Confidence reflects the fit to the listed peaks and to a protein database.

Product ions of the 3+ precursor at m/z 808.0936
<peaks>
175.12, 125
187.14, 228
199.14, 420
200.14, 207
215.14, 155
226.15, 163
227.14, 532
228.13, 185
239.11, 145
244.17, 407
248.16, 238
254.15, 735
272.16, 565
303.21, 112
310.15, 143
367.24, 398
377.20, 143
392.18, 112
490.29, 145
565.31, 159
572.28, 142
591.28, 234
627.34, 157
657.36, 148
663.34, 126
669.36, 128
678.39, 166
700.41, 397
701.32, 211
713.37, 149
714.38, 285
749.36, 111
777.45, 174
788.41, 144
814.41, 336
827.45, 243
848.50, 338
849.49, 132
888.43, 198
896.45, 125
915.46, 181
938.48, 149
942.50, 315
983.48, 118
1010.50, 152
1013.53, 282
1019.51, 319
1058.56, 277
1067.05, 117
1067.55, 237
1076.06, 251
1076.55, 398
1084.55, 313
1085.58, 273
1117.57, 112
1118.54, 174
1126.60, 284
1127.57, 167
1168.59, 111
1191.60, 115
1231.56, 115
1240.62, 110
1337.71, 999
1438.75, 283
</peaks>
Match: (cam)-LTLYDIAHTPGVAADLSHIETK - 80% or something unlisted - 20%
Neutral mass: 2421.259 Da
Interpreted peaks: internal TL-CO = 187.14 | internal TL = 215.14 | internal GVA = 228.13 | internal HT = 239.11 | a2 = 244.17 | y2 = 248.16 | b2-H2O = 254.15 | b2 = 272.16 | internal AHT = 310.15 | b3-H2O = 367.24 | y3 = 377.20 | internal LYD = 392.18 | y4 = 490.29 | y5 = 627.34 | b5 = 663.34 | y13++ = 669.36 | y6 = 714.38 | y15++ = 788.41 | y7 = 827.45 | y8 = 942.50 | y19-H2O++ = 1010.50 | y9 = 1013.53 | y19++ = 1019.51 | y20-H2O++ = 1067.05 | b9-H2O = 1067.55 | y20++ = 1076.06 | y10 = 1084.55 | b9 = 1085.58 | y21-H2O++ = 1117.57 | y21++ = 1126.60 | y13 = 1337.71 | y14 = 1438.75

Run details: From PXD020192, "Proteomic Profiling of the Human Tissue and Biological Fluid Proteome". Organism(s): Homo sapiens. Sample conditions: material: frontal cortex; clinical group: normal. Digested with trypsin. Instrument: Q Exactive HF (fragmentation by HCD).